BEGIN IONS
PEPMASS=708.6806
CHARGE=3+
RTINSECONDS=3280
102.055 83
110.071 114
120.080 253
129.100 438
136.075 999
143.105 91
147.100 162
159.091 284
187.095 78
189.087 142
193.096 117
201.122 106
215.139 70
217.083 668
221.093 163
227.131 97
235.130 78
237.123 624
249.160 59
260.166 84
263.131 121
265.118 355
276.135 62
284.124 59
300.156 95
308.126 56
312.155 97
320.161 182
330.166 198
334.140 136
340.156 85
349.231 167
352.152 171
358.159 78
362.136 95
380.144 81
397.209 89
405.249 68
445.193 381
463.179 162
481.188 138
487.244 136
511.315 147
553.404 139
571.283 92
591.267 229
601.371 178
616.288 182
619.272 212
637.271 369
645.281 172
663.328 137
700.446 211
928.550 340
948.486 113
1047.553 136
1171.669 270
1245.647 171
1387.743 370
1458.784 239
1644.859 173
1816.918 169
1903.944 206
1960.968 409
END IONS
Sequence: YGSGDWASEN[Deamidated]KDIVEALIR (0.98)
Molecular formula: C93H142N24O33; Calculated monoisotopic mass: 2123.0171 Da; Matched intensity: 35%; Bonds covered: 10 of 18
Annotation: 601.37 -> y5, 700.45 -> y6, 928.55 -> y8, 1171.67 -> y10, 1387.74 -> y12, 1458.78 -> y13, 1644.86 -> y14, 1816.92 -> y16, 1903.94 -> y17, 1960.97 -> y18, 221.09 -> b2, 308.13 -> b3, 193.10 -> a2, 300.16 -> int. VEA, 102.06 -> imm E, 136.08 -> imm Y, 159.09 -> imm W

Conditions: Protease for the digest: trypsin.